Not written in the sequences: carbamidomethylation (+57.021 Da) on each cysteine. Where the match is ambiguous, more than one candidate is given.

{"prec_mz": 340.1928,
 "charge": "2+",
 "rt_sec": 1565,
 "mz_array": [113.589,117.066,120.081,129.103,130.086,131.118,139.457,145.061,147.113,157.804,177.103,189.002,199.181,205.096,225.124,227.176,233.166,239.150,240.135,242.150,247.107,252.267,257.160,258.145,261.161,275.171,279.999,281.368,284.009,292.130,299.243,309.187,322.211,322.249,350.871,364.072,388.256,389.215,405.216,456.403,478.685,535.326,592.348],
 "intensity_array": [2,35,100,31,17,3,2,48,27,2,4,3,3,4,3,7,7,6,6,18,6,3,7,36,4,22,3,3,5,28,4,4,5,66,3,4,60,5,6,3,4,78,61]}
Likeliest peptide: SGFLQK
Match probability: 98%
Formula: C31H50N8O9; Precursor error: +1.4 ppm; Share of listed intensity explained: 79%; Backbone bonds with an ion: 5 of 5; Organism: Homo sapiens
Assignments: y1 = 147.113, y2 = 275.171, y3 = 388.256, y4 = 535.326, y5 = 592.348, b2 = 145.061, b3 = 292.130, b4 = 405.216, y1-H2O = 129.103, y1-NH3 = 130.086, y2-H2O = 257.160, y2-NH3 = 258.145, a2 = 117.066, internal GF-CO = 177.103, internal GF = 205.096, internal FL-CO = 233.166, internal LQ = 242.150, internal FL = 261.161, immonium F = 120.081

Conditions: Sample: Homo sapiens. The enzyme used for digestion was trypsin. Tandem mass spectra were obtained by HCD.